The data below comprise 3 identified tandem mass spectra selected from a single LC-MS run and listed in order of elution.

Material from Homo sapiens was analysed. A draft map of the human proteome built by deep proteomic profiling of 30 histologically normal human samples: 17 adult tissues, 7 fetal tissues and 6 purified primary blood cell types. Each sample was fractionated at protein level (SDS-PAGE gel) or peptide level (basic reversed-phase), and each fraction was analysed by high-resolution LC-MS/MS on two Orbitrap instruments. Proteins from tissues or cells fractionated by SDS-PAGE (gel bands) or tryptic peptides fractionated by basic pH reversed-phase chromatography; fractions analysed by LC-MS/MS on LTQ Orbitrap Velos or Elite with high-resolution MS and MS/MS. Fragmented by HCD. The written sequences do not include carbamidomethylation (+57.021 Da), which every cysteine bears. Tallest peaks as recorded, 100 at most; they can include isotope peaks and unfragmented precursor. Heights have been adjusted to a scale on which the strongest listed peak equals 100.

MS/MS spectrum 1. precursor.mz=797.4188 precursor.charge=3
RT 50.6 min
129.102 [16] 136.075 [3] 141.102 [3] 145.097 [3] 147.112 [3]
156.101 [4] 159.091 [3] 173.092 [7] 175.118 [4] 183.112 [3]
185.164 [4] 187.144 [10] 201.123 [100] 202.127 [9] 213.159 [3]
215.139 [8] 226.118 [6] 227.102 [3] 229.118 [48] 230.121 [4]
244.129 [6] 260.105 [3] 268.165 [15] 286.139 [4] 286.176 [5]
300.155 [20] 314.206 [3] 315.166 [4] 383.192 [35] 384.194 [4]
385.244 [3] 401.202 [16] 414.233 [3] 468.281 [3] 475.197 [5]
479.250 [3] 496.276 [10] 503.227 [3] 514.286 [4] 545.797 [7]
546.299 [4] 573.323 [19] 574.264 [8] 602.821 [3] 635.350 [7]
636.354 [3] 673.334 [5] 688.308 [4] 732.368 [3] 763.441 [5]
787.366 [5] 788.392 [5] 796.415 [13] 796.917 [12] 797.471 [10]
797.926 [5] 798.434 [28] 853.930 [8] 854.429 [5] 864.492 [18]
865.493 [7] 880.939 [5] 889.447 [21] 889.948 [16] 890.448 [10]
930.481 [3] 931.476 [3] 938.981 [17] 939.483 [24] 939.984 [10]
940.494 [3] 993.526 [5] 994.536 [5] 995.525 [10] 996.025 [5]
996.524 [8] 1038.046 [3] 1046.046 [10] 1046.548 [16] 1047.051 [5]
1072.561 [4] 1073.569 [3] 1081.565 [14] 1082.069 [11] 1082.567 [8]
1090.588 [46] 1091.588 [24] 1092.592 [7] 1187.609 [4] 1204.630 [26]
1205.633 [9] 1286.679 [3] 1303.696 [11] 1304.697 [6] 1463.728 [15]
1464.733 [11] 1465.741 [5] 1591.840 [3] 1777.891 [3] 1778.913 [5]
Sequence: DIATIVADKCVNPETKRPYTV, probability 99%
Chemical formula: C104H172N28O34S; Calculated mass: 2389.2311 Da; Precursor mass error: +1.4 ppm; Matched intensity: 81%; Backbone bonds with an ion: 15 of 20; Observed mass: 2389.235 Da
Peak labels:
y4 479.250
y5 635.350
y6 763.441
y7 864.492
y8 993.526
y9 1090.588
y9++ 545.797
y10 1204.630
y10++ 602.821
y11 1303.696
y12 1463.728
y12++ 732.368
y14++ 853.930
y15 1777.891
y15++ 889.447
y16++ 938.981
y17++ 995.525
y18++ 1046.046
y19++ 1081.565
b2 229.118
b3 300.155
b4 401.202
b5 514.286
y10-NH3 1187.609
y11-NH3 1286.679
y15-NH3++ 880.939
b4-H2O 383.192
b5-H2O 496.276
a2 201.123
AT-CO internal 145.097
AT internal 173.092
IV-CO internal 185.164
TI-CO internal 187.144
IV internal 213.159
TI internal 215.139
PE internal 227.102
DK internal 244.129
CV internal 260.105
IAT-H2O internal 268.165
VAD internal 286.139
IAT internal 286.176
TIV internal 314.206
ADK internal 315.166
ATIV internal 385.244
VADK internal 414.233
ADKC internal 475.197
DKCV internal 503.227
Imm-Y 136.075
a2 M+1 202.127
b2 M+1 230.121
b4-H2O M+1 384.194
y9++ M+1 546.299
y5 M+1 636.354
y14++ M+1 854.429
y7 M+1 865.493
y15++ M+1 889.948
y15++ M+2 890.448
y16++ M+1 939.483
y16++ M+2 939.984
y16++ M+3 940.494
y8 M+1 994.536
y17++ M+1 996.025
y17++ M+2 996.524
y18++ M+1 1046.548
y18++ M+2 1047.051
y19++ M+1 1082.069
y19++ M+2 1082.567
y9 M+1 1091.588
y9 M+2 1092.592
y10 M+1 1205.633
y11 M+1 1304.697
y12 M+1 1464.733
y12 M+2 1465.741

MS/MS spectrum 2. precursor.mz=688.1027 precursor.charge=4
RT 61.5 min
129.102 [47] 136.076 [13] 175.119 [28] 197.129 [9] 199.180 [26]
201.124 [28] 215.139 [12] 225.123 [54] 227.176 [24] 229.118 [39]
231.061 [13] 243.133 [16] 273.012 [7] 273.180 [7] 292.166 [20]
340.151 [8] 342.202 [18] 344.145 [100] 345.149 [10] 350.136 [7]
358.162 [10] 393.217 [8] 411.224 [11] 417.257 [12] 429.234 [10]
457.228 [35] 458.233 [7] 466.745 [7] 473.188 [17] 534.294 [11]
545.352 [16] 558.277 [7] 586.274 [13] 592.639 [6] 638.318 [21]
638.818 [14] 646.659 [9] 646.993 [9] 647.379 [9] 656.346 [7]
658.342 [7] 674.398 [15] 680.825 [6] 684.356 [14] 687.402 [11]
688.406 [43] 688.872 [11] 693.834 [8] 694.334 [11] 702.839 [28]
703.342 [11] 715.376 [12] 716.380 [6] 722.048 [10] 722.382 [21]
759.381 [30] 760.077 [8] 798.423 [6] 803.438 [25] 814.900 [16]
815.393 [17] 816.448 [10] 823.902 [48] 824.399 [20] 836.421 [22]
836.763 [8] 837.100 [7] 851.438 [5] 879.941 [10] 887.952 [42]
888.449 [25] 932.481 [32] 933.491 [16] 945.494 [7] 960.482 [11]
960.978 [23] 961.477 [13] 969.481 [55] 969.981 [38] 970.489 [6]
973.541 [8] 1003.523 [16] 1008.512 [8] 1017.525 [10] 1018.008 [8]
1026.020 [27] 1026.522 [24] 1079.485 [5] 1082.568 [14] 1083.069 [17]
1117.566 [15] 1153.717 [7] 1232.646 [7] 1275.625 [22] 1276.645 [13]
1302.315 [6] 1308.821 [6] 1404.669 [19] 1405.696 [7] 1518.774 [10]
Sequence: (ac)-SLDDIIIYKELEGTNAEEEKNKR, probability 99%
Chemical formula: C118H193N31O44; Calculated mass: 2748.3818 Da; Precursor mass error: -0.0 ppm; Matched intensity: 80%; Backbone bonds with an ion: 19 of 22; Observed mass: 2748.382 Da
Peak labels:
y1 175.119
y3 417.257
y4 545.352
y4++ 273.180
y5 674.398
y6 803.438
y7 932.481
y7++ 466.745
y8 1003.523
y9 1117.566
y11 1275.625
y11++ 638.318
y12 1404.669
y12++ 702.839
y13++ 759.381
y14++ 823.902
y15++ 887.952
y16++ 969.481
y16+++ 646.659
y17++ 1026.020
y17+++ 684.356
y18++ 1082.568
y18+++ 722.048
y21+++ 836.421
b2 243.133
b3 358.162
b4 473.188
b5 586.274
b10 1232.646
y6-H2O++ 393.217
y12-H2O++ 693.834
y12-NH3++ 694.334
y14-H2O++ 814.900
y14-NH3++ 815.393
y16-H2O++ 960.482
y16-NH3++ 960.978
b2-H2O 225.123
b3-H2O 340.151
a2 215.139
a5 558.277
II-CO internal 199.180
LD-CO internal 201.124
II internal 227.176
LD internal 229.118
DD internal 231.061
YK internal 292.166
DII internal 342.202
LDD internal 344.145
LDDI internal 457.228
IYKE internal 534.294
Imm-Y 136.076
LDD internal M+1 345.149
LDDI internal M+1 458.233
y11++ M+1 638.818
y16+++ M+1 646.993
y12++ M+1 703.342
y18+++ M+1 722.382
y14++ M+1 824.399
y21+++ M+1 836.763
y21+++ M+2 837.100
y15++ M+1 888.449
y7 M+1 933.491
y16-NH3++ M+1 961.477
y16++ M+1 969.981
y16++ M+2 970.489
y17++ M+1 1026.522
y18++ M+1 1083.069

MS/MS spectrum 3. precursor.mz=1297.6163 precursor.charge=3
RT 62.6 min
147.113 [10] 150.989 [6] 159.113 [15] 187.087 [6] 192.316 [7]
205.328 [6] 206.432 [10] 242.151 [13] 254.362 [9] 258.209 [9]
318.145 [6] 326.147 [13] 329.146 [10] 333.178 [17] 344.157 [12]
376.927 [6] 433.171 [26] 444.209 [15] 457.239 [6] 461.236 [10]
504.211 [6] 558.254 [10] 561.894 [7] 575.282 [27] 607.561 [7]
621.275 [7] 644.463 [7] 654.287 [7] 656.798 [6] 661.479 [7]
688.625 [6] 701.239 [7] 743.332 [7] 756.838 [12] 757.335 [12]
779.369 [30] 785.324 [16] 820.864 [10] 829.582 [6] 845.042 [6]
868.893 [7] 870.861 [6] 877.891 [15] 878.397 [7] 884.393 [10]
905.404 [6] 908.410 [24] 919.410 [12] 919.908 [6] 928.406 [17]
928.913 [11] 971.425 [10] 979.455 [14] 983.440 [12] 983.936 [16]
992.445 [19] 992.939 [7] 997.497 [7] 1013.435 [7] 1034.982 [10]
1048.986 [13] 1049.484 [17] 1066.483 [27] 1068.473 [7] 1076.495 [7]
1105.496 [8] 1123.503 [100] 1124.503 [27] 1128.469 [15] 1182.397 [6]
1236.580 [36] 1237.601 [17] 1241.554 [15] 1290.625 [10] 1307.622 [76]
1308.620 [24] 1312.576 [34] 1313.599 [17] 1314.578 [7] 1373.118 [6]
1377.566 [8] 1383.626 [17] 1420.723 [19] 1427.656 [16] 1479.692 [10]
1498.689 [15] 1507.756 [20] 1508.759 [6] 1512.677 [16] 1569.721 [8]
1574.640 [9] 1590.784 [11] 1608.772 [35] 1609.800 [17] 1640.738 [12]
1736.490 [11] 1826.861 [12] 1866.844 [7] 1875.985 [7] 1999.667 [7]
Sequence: SVPGYDASGHVEDLAAEQNTQITSIAIGSAEGFNQADK, probability 99%
Chemical formula: C165H256N46O63; Calculated mass: 3889.8242 Da; Precursor mass error: +0.7 ppm; Matched intensity: 53%; Backbone bonds with an ion: 19 of 37; Observed mass: 3889.827 Da
Peak labels:
y1 147.113
y3 333.178
y4 461.236
y5 575.282
y7 779.369
y8 908.410
y9 979.455
y10 1066.483
y11 1123.503
y12 1236.580
y13 1307.622
y14 1420.723
y15 1507.756
y16 1608.772
b10 971.425
b13 1314.578
b14 1427.656
b15 1498.689
b16 1569.721
y4-NH3 444.209
y5-NH3 558.254
y11-H2O 1105.496
y16-H2O 1590.784
b18-NH3++ 905.404
b21-H2O++ 1076.495
a2 159.113
QI internal 242.151
PGY internal 318.145
QNT-H2O internal 326.147
AEQ internal 329.146
QNT internal 344.157
PGYD internal 433.171
NTQI internal 457.239
PGYDA internal 504.211
y11 M+1 1124.503
y13 M+1 1308.620
y15 M+1 1508.759